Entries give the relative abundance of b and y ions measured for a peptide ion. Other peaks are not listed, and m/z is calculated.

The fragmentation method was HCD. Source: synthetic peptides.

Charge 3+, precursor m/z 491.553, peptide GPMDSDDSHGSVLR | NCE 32
1187.529: 4 [y11]
1072.502: 6 [y10]
985.470: 5 [y9]
870.443: 8 [y8]
755.416: 15 [y7]
718.235: 1 [b7]
708.315: 1 [y13++]
668.384: 23 [y6]
659.788: 74 [y12++]
594.268: 100 [y11++]
536.755: 64 [y10++]
531.325: 74 [y5]
493.239: 17 [y9++]
488.181: 1 [b5]
474.303: 12 [y4]
471.667: 1 [b9++]
435.725: 19 [y8++]
401.149: 4 [b4]
387.271: 5 [y3]
378.212: 30 [y7++]
334.696: 25 [y6++]
288.203: 6 [y2]
286.122: 4 [b3]
175.119: 19 [y1]
155.081: 62 [b2]

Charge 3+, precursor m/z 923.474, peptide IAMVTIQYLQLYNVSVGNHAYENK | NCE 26
1292.647: 34 [y22++]
1227.127: 63 [y21++]
1177.592: 100 [y20++]
1127.069: 37 [y19++]
1118.522: 69 [y10]
1070.526: 68 [y18++]
1006.497: 50 [y17++]
924.966: 42 [y16++]
868.424: 34 [y15++]
761.358: 36 [y6]
415.237: 37 [b4]
316.169: 75 [b3]
185.128: 75 [b2]

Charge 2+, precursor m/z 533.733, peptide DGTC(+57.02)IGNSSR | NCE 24
793.362: 33 [y7]
633.331: 42 [y6]
547.218: 18 [b5]
520.247: 100 [y5]
463.226: 11 [y4]
447.709: 17 [y8++]
434.134: 15 [b4]
397.185: 16 [y7++]
349.183: 10 [y3]
274.103: 24 [b3]
262.151: 7 [y2]
175.119: 9 [y1]

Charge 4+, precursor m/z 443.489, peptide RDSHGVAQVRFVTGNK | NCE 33
755.897: 21 [b14++]
727.387: 5 [b13++]
723.353: 5 [b7]
676.863: 14 [b12++]
665.362: 4 [y6]
652.316: 4 [b6]
638.362: 31 [y12++]
627.329: 22 [b11++]
609.851: 8 [y11++]
560.317: 42 [y10++]
553.794: 11 [b10++]
553.248: 32 [b5]
524.799: 8 [y9++]
518.293: 3 [y5]
504.267: 4 [b14+++]
500.607: 9 [y14+++]
496.226: 13 [b4]
485.260: 9 [b13+++]
471.597: 3 [y13+++]
460.769: 4 [y8++]
451.578: 16 [b12+++]
426.210: 15 [b8++]
419.225: 18 [y4]
418.555: 29 [b11+++]
411.235: 3 [y7++]
369.532: 13 [b10+++]
362.180: 16 [b7++]
359.167: 30 [b3]
326.662: 34 [b6++]
318.177: 11 [y3]
277.128: 100 [b5++]
272.135: 36 [b2]
261.156: 9 [y2]
248.617: 88 [b4++]
147.113: 62 [y1]
131.081: 3 [y2++]

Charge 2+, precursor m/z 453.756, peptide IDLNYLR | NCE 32
793.420: 100 [y6]
678.393: 78 [y5]
619.309: 1 [b5]
565.309: 41 [y4]
451.266: 17 [y3]
342.202: 1 [b3]
339.700: 1 [y5++]
288.203: 7 [y2]
229.118: 27 [b2]
175.119: 18 [y1]

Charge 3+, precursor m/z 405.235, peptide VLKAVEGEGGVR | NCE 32
1001.537: 1 [y10]
873.442: 21 [y9]
802.405: 10 [y8]
703.337: 12 [y7]
697.424: 2 [b7]
640.403: 1 [b6]
574.294: 33 [y6]
557.814: 2 [y11++]
517.273: 11 [y5]
511.360: 4 [b5]
501.272: 13 [y10++]
412.292: 12 [b4]
401.706: 1 [y8++]
388.230: 100 [y4]
349.216: 1 [b7++]
341.255: 2 [b3]
331.209: 18 [y3]
320.705: 1 [b6++]
287.651: 1 [y6++]
274.187: 8 [y2]
259.140: 1 [y5++]
213.160: 8 [b2]
194.619: 3 [y4++]
175.119: 28 [y1]
166.108: 4 [y3++]
137.597: 1 [y2++]

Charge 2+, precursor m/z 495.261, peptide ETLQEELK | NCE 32
759.425: 39 [y6]
646.341: 53 [y5]
518.282: 54 [y4]
389.239: 12 [y3]
380.216: 12 [y6++]
260.197: 43 [y2]
147.113: 100 [y1]

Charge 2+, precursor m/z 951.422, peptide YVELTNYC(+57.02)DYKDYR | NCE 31
1639.706: 9 [y12]
1564.662: 5 [b12]
1510.663: 9 [y11]
1397.579: 30 [y10]
1296.531: 23 [y9]
1182.488: 18 [y8]
1158.477: 1 [b9]
1019.425: 21 [y7]
883.420: 2 [b7]
869.891: 3 [y13++]
859.394: 8 [y6]
820.357: 13 [y12++]
755.835: 10 [y11++]
744.367: 20 [y5]
725.321: 1 [b11++]
720.356: 2 [b6]
699.293: 9 [y10++]
648.769: 5 [y9++]
606.313: 4 [b5]
591.748: 2 [y8++]
581.304: 6 [y4]
510.216: 1 [y7++]
505.266: 7 [b4]
453.209: 13 [y3]
392.182: 49 [b3]
338.182: 100 [y2]
263.139: 54 [b2]
175.119: 8 [y1]

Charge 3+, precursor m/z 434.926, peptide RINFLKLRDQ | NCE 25
772.483: 5 [b6]
772.468: 5 [y6]
659.383: 58 [y5]
644.388: 37 [b5]
578.851: 19 [b9++]
531.304: 100 [b4]
531.289: 100 [y4]
521.338: 2 [b8++]
443.287: 3 [b7++]
418.204: 8 [y3]
386.745: 5 [b6++]
386.737: 5 [y6++]
384.235: 20 [b3]
330.195: 11 [y5++]
270.192: 1 [b2]
262.103: 2 [y2]
147.076: 12 [y1]

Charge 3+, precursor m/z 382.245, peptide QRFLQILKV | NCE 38
673.378: 16 [b5]
545.319: 55 [b4]
472.349: 10 [y4]
432.235: 56 [b3]
359.265: 23 [y3]
285.167: 100 [b2]
246.181: 81 [y2]
216.621: 7 [b3++]
118.086: 10 [y1]